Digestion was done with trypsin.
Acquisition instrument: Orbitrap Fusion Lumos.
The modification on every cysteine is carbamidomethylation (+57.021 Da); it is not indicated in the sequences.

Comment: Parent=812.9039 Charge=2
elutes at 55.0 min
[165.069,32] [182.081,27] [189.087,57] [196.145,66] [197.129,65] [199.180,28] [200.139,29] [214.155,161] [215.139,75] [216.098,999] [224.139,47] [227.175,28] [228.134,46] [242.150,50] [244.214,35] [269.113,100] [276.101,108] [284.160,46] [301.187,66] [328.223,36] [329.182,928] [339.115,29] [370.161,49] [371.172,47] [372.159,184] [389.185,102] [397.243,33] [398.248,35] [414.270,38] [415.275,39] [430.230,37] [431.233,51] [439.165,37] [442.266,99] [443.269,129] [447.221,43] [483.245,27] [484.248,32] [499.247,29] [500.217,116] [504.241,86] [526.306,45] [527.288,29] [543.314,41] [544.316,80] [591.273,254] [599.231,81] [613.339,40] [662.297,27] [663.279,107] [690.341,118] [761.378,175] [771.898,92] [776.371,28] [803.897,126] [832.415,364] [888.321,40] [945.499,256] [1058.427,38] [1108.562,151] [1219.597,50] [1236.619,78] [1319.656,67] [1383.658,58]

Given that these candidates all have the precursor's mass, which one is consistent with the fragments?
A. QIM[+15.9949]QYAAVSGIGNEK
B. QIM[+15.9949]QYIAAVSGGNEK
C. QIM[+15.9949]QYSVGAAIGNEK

It is B, QIM[+15.9949]QYIAAVSGGNEK. Ion matches (b and y): 7 for A, 12 for B and 7 for C.

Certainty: 99%
Interpreted peaks: y4 = 447.221; y5 = 504.241; y6 = 591.273; y7 = 690.341; y8 = 761.378; y9 = 832.415; y10 = 945.499; y11 = 1108.562; y12 = 1236.619; y13 = 1383.658; b2 = 242.150; b3 = 389.185; y12-NH3 = 1219.597; y13-CH4SO = 1319.656; b2-H2O = 224.139; b3-H2O = 371.172; b3-NH3 = 372.159; b4-NH3 = 500.217; b5-H2O = 662.297; b5-NH3 = 663.279; b6-NH3 = 776.371; a2 = 214.155; prec-H2O²⁺ = 803.897; int(AAVS) = 329.182; int(M[+15.9949]QY) = 439.165